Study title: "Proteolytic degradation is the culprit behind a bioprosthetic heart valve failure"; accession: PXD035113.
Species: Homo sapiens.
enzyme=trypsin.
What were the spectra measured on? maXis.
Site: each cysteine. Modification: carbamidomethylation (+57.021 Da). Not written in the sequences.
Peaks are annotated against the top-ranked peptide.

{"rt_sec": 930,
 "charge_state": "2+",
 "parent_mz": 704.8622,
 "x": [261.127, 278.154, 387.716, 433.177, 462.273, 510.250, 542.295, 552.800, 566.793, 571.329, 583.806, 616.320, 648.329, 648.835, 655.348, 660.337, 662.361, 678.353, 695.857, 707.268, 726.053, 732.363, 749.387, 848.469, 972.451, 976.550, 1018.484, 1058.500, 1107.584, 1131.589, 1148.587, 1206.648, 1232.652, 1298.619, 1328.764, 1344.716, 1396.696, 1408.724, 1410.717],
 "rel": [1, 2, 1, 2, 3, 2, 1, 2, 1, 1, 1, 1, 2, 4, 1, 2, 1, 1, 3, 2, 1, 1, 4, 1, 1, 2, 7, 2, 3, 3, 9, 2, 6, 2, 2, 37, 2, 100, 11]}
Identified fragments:
| m/z | ion |
|---|---|
| 278.154 | y2 +MK |
| 462.273 | y4 +AL |
| 678.353 | y6 +SE |
| 749.387 | y7 +A |
| 848.469 | y8 +V |
| 976.550 | y9 +K |
| 1148.587 | y11 +GD |
| 648.329 | y12^2 +M[Oxidation] |
| 261.127 | b2 +IM[Oxidation] |
| 433.177 | b4 +GD |
| 660.337 | b6 +KV |
| 1018.484 | b10 |
| 1131.589 | b11 +L |
| 732.363 | y7-NH3 |
| 616.320 | y12-CH4SO^2 |
| 695.857 | parent-H2O^2 |
| 1408.724 | parent |
Candidate: IM[Oxidation]GDKVASEALMK
Probability correct: 0.99
Also possible: n/a
Molecular formula: C59H105N15O20S2
Precursor error: -0.2 ppm
Explained intensity: 63%
From protein: Periostin (POSTN, Q15063)
Precursor neutral mass: 1407.710 Da
Order taken from the database: G3-D4, S8-E9, M12-K13